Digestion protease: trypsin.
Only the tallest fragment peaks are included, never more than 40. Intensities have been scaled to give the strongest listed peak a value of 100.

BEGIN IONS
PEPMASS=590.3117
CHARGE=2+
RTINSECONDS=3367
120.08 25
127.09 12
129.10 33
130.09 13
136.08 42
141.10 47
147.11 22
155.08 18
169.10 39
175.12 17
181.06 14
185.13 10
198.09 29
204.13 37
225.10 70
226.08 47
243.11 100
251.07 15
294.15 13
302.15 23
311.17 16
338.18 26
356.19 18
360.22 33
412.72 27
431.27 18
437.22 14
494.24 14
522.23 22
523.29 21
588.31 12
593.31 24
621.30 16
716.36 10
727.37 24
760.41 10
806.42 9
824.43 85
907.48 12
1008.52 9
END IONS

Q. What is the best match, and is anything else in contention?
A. QNIPGFYGVGK 99%

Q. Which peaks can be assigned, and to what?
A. 147.11 (y1) | 204.13 (y2) | 360.22 (y4) | 523.29 (y5) | 727.37 (y7) | 824.43 (y8) | 412.72 (y8²⁺) | 243.11 (b2) | 356.19 (b3) | 129.10 (y1-H2O) | 130.09 (y1-NH3) | 225.10 (b2-H2O) | 226.08 (b2-NH3) | 338.18 (b3-H2O) | 127.09 (int. PG-CO) | 155.08 (int. PG) | 302.15 (int. PGF) | 522.23 (int. PGFYG) | 621.30 (int. PGFYGV) | 120.08 (immonium F) | 136.08 (immonium Y)